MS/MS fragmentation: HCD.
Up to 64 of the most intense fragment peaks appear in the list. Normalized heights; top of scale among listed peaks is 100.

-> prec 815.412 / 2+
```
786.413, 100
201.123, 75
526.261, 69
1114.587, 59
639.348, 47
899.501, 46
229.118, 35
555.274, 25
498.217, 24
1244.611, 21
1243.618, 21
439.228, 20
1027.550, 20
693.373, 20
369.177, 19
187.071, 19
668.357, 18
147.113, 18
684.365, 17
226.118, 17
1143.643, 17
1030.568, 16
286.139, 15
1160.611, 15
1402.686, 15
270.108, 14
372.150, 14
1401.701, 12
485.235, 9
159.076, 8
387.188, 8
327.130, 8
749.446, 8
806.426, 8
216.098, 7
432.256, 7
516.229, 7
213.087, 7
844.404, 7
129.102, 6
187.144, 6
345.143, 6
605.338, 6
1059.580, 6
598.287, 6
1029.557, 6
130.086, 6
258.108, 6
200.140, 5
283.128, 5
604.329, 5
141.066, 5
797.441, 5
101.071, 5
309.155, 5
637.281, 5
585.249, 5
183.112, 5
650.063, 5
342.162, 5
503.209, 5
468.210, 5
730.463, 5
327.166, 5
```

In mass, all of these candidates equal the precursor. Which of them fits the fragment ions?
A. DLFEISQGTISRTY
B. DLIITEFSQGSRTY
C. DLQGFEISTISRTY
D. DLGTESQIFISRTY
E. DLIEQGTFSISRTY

The peptide is DLGTESQIFISRTY (D). Looking at matched b and y ions, we get 6 for A, 5 for B, 6 for C, 14 for D and 6 for E.

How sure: confident
Matched peaks: 283.128 y2, 439.228 y3, 526.261 y4, 639.348 y5, 786.413 y6, 899.501 y7, 1027.550 y8, 1114.587 y9, 1401.701 y12, 229.118 b2, 286.139 b3, 387.188 b4, 516.229 b5, 844.404 b8, 369.177 b4-H2O, 498.217 b5-H2O, 585.249 b6-H2O, 201.123 a2, 141.066 GT-H2O internal, 159.076 GT internal, 216.098 SQ internal, 327.130 ESQ-H2O internal, 345.143 ESQ internal, 101.071 Imm-Q